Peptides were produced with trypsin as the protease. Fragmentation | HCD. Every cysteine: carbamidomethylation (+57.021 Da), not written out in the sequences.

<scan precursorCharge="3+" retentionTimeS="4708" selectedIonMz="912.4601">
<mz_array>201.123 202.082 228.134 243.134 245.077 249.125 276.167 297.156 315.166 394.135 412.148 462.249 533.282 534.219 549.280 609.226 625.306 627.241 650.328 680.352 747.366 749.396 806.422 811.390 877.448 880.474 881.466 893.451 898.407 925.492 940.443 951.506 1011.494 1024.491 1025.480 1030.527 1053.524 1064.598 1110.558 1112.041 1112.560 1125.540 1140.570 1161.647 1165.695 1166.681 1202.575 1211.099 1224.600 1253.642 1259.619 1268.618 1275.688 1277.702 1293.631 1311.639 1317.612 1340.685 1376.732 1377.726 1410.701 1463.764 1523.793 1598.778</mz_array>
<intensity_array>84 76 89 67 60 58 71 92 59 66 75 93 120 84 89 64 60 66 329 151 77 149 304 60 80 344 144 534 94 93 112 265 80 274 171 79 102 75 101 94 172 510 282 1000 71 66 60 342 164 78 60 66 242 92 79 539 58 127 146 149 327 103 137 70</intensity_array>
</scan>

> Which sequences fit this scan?
LSNPTYGDLNHLVSVTMSGVTTCLR
Confidence in the match: 99%
Not ruled out: -

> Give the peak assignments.
b(2) 201.123
int. SN 202.082
int. LN 228.134
b(3)-H2O 297.156
b(3) 315.166
int. PTYGD 534.219
y(4) 549.280
y(5) 650.328
b(14)-H2O 2+ 747.366
y(6) 749.396
y(7) 806.422
y(8) 893.451
y(9) 1024.491
y(20) 2+ 1112.041
y(10) 1125.540
y(22)-NH3 2+ 1202.575
y(22) 2+ 1211.099
y(11) 1224.600
y(12)-H2O 1293.631
y(12) 1311.639
y(13) 1410.701
y(14) 1523.793
Further peaks fit a co-eluting peptide: GNSTSTNPIASIFAWTR/2 at m/z 911.96, with y(2) 276.167, y(4) 533.282, y(5) 680.352, y(8) 951.506, y(10) 1161.647, y(11) 1275.688, y(12) 1376.732, y(13) 1463.764